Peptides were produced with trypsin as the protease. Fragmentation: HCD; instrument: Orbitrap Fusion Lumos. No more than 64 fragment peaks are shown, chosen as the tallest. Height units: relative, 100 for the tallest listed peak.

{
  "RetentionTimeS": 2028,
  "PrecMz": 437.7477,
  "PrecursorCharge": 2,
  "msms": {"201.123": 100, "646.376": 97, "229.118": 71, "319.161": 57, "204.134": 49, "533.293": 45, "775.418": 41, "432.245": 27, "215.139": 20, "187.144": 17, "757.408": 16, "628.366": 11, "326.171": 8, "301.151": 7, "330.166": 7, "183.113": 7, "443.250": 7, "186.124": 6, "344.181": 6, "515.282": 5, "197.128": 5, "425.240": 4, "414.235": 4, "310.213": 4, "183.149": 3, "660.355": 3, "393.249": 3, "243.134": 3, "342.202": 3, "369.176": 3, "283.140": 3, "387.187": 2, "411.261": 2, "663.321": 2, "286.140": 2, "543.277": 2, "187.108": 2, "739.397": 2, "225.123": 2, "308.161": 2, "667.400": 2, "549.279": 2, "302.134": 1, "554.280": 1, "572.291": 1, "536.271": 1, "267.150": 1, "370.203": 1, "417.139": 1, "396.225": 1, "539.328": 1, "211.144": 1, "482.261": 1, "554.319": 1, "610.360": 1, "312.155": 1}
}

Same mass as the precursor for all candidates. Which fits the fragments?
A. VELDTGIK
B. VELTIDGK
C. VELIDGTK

The answer is B, VELTIDGK. How many b and y ions does each candidate match? 6 for A, 10 for B and 6 for C.

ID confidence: 0.99
Peak identities: a2 at 201.123; y6 at 646.376; b2 at 229.118; y3 at 319.161; y2 at 204.134; y5 at 533.293; y7 at 775.418; y4 at 432.245; int(LT) at 215.139; int(LT-28) at 187.144; y7-18 at 757.408; y6-18 at 628.366; int(ELT-18) at 326.171; y3-18 at 301.151; int(TID) at 330.166; b4 at 443.250; y2-18 at 186.124; int(ELT) at 344.181; y5-18 at 515.282; int(LT-18) at 197.128; b4-18 at 425.240; y4-18 at 414.235; int(EL) at 243.134; b3 at 342.202; int(TIDG) at 387.187; int(IDG) at 286.140; y2-17 at 187.108; int(EL-18) at 225.123; y3-17 at 302.134; y5^2 at 267.150; int(TID-18) at 312.155